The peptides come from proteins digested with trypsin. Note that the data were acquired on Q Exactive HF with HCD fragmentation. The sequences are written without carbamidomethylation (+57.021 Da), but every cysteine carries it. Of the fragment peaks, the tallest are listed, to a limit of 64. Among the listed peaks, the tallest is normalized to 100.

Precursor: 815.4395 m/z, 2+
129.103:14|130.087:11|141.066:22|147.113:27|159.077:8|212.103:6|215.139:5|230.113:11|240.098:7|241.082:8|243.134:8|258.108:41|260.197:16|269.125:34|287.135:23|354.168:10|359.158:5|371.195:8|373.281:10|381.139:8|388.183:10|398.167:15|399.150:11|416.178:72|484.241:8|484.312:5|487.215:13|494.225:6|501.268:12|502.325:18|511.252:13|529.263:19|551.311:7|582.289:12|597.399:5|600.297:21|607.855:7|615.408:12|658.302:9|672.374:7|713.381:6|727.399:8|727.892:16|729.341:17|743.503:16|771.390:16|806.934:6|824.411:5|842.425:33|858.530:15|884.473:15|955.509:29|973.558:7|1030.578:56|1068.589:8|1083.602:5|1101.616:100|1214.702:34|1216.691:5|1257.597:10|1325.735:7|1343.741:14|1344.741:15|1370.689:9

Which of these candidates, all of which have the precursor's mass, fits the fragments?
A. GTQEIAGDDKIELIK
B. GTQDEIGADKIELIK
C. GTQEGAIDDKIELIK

Best fit: A
b and y ions matched in the spectrum: 22 for A, 13 for B and 17 for C.

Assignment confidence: confident
Fragment assignments: y1-H2O (129.103), y1-NH3 (130.087), b2-H2O (141.066), y1 (147.113), b2 (159.077), internal-TQ-H2O (212.103), internal-EI-CO (215.139), internal-TQ (230.113), internal-QE-H2O (240.098), internal-EI (243.134), internal-QE (258.108), y2 (260.197), b3-H2O (269.125), b3 (287.135), internal-TQE (359.158), internal-QEI (371.195), y3 (373.281), a4 (388.183), b4-H2O (398.167), b4-NH3 (399.150), b4 (416.178), y4-H2O (484.312), a5 (501.268), y4 (502.325), b5-H2O (511.252), b5 (529.263), y10++ (551.311), b6-H2O (582.289), y5-H2O (597.399), b6 (600.297), y11++ (607.855), y5 (615.408), y12++ (672.374), y13-H2O++ (727.399), y13-NH3++ (727.892), y6 (743.503), y7 (858.530), y8 (973.558), y9 (1030.578), y10-H2O (1083.602), y10 (1101.616), y11 (1214.702), b12 (1257.597), y12-H2O (1325.735), y12 (1343.741), y12 isotope (1344.741), b13 (1370.689)